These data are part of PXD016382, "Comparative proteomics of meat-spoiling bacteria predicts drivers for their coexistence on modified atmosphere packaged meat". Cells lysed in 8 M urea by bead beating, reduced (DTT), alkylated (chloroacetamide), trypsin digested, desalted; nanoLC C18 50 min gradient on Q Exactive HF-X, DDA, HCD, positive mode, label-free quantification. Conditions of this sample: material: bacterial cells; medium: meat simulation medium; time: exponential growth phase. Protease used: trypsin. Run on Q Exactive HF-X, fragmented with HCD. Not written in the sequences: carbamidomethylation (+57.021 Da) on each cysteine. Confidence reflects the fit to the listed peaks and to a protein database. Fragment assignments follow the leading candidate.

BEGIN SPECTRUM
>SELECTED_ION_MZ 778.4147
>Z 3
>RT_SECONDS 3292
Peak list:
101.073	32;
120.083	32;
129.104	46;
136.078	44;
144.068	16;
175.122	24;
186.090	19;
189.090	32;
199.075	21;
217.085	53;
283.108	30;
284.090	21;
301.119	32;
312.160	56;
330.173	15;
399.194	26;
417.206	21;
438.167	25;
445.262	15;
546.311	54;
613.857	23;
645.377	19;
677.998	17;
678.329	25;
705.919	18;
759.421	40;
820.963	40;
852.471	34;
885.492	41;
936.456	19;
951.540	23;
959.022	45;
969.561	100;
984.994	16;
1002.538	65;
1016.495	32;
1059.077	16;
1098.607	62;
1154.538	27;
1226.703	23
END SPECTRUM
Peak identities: 175.122 (y1) | 445.262 (y4) | 546.311 (y5) | 645.377 (y6) | 759.421 (y7) | 969.561 (y9) | 1098.607 (y10) | 1226.703 (y11) | 613.857 (y11++) | 705.919 (y13++) | 820.963 (y15++) | 885.492 (y16++) | 959.022 (y17++) | 1002.538 (y18++) | 1059.077 (y19++) | 217.085 (b2) | 330.173 (b3) | 417.206 (b4) | 199.075 (b2-H2O) | 312.160 (b3-H2O) | 399.194 (b4-H2O) | 189.090 (a2) | 120.083 (imm F)
Call: DTLSFETEALKEPLNVTGNVR
Probability: 99%
Other contenders: none found
Elemental formula: C101H165N27O36; Monoisotopic mass: 2332.1911 Da; Error: +13.4 ppm; Explained intensity: 65%; Neutral mass: 2332.222 Da; Order not fixed by the main ion series: D1-T2, T7-E8, A9-L10, P13-L14, G18-V20